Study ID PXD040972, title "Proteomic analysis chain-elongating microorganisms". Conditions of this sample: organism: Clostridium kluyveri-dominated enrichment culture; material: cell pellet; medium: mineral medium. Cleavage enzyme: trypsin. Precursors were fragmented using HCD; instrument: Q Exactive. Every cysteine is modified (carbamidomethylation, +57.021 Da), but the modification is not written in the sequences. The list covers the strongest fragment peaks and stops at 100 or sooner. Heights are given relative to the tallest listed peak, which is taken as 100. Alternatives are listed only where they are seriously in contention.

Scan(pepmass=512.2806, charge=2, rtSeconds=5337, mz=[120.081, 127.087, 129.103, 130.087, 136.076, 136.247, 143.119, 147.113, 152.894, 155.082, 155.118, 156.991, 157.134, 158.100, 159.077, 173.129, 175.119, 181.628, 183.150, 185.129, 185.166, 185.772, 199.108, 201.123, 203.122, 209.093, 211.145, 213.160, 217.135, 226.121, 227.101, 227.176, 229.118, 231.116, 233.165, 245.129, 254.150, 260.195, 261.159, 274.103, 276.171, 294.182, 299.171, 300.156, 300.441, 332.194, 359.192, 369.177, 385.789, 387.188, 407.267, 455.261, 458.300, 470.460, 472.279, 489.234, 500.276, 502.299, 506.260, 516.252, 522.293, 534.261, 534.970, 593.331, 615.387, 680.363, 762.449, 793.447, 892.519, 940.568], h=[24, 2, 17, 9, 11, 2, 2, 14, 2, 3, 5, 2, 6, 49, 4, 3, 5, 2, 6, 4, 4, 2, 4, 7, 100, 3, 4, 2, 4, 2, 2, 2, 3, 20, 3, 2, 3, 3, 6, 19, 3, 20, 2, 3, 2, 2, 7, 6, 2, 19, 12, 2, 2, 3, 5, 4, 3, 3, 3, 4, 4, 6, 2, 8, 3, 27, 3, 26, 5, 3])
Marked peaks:
y_1 147.113
y_2 294.182
y_3 407.267
y_4 522.293
y_5 593.331
y_6 680.363
y_7 793.447
y_8 892.519
b_2 231.116
y_1-H2O 129.103
y_1-NH3 130.087
y_2-H2O 276.171
a_2 203.122
internal SA 159.077
internal IS-CO 173.129
internal VI-CO 185.166
internal IS 201.123
internal VI 213.160
internal N[+0.9840]L 229.118
internal LF-CO 233.165
internal LF 261.159
internal SAN[+0.9840] 274.103
internal AN[+0.9840]L 300.156
internal ISAN[+0.9840] 387.188
F immonium 120.081
Peptide matches:
1. MVISAN[+0.9840]LFK: almost certain
Chemical formula: C47H78N10O13S
Theoretical neutral mass: 1022.5471 Da
Error: -0.4 ppm
Intensity explained: 65%
Neutral mass: 1022.547 Da
Order taken from the database: none